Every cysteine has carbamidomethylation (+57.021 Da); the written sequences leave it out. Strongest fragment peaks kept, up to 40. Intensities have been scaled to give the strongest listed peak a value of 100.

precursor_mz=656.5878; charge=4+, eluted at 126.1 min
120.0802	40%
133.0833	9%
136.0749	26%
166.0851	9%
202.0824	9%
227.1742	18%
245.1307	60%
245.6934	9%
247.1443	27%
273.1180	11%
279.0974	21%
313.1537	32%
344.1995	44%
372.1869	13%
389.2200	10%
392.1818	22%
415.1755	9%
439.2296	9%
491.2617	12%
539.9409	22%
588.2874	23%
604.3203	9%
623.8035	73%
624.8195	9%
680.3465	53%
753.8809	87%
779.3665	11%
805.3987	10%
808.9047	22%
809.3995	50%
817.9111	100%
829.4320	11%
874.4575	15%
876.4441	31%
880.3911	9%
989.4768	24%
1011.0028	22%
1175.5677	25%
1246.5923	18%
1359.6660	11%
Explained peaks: 829.43 [y6+], 989.48 [y7+], 1175.57 [y9+], 588.29 [y9++], 1246.59 [y10+], 623.80 [y10++], 1359.67 [y11+], 680.35 [y11++], 753.88 [y12++], 817.91 [y13++], 874.46 [y14++], 279.10 [b2+], 392.18 [b3+], 805.40 [b7+], 876.44 [b8+], 808.90 [y13-H2O++], 809.40 [y13-NH3++], 202.08 [internal-SN], 227.17 [internal-LL], 273.12 [internal-SNA], 372.19 [internal-VSNA], 389.22 [internal-IQF], 120.08 [imm. F], 136.07 [imm. Y]
Putative peptide: YDLLVSNAIQFLASVCERPHYK
Probability: 0.99
Modified residues: only the fixed ones; Calculated mass: 2622.3264 Da; Mass error: -1.7 ppm; Intensity explained: 71%; From protein: Exportin-2 (CSE1L, P55060); Residues: 310-331; Species: Homo sapiens; Neutral mass: 2622.322 Da; Order not fixed by the main ion series: Y1-D2, L4-N7, S14-V15, E17-K22

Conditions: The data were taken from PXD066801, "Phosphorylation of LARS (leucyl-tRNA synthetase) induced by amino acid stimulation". The material is from Homo sapiens. The proteins underwent trypsin digestion. The measurements were made on Orbitrap Eclipse.